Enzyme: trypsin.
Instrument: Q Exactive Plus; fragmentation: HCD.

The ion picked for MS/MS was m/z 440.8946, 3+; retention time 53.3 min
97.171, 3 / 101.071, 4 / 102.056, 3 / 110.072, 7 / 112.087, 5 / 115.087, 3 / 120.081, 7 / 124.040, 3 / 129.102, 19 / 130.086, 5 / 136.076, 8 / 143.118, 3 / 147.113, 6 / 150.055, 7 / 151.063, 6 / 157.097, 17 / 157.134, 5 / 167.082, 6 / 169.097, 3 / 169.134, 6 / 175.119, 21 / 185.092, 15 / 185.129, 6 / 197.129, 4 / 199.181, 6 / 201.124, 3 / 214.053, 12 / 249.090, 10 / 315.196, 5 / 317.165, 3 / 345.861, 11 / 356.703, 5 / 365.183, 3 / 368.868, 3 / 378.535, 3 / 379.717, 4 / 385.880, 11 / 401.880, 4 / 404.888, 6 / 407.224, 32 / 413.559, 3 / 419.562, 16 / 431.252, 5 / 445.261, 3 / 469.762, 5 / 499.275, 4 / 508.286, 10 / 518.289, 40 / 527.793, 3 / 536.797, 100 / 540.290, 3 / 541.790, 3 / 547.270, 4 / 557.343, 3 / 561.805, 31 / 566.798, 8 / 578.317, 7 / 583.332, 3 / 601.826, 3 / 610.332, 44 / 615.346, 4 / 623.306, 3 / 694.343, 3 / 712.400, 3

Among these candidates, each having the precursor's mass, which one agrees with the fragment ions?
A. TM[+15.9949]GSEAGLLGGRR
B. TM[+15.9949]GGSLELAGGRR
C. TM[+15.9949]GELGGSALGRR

The answer is B.

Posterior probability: 99%
Fragment matches: y1 (175.119); y4 (445.261); y6²⁺ (315.196); y7²⁺ (379.717); y10²⁺ (508.286); y11²⁺ (536.797); b2 (249.090); y5-NH3 (499.275); y11-H2O²⁺ (527.793); b2-CH4SO (185.092); precursor-CH4SO³⁺ (419.562); imm. E (102.056); imm. R-NH3 (112.087)